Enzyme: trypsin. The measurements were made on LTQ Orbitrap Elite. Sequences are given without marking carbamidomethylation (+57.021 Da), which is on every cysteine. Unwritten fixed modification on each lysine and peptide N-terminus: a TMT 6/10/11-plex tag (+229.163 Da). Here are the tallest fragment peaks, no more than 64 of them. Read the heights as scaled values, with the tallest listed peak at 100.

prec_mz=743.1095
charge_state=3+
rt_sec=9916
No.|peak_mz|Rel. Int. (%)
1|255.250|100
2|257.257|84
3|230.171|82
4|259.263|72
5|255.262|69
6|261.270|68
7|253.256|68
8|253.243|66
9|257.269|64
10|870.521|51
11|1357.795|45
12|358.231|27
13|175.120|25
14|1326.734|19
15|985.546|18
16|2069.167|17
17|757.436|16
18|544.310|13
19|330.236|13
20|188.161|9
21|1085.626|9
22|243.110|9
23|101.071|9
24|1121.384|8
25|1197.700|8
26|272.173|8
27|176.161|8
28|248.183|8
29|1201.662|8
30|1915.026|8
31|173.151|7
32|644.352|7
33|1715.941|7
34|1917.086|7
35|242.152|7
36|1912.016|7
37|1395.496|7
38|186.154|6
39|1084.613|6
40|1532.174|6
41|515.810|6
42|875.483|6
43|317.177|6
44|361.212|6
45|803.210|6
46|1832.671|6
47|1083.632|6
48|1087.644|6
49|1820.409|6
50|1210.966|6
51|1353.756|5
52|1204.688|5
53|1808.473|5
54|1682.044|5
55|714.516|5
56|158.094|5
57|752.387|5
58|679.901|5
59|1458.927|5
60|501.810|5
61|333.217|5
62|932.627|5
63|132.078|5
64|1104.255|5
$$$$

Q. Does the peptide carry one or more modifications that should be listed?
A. None to report.

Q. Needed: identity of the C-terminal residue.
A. It is arginine (R).

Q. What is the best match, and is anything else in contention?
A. QWKELVDILQNQVR, firm

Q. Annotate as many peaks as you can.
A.
imm Q: 101.071
y1-NH3: 158.094
y1: 175.120
intact tag: 230.171
a1: 330.236
b1: 358.231
b4^2: 515.810
b2: 544.310
y5: 644.352
y6: 757.436
y7: 870.521
y8: 985.546
y9: 1084.613
y9+i: 1085.626
y10: 1197.700
y11: 1326.734
b7: 1357.795

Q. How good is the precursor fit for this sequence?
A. The error is +7.9 ppm, given a calculated m/z of 743.1036.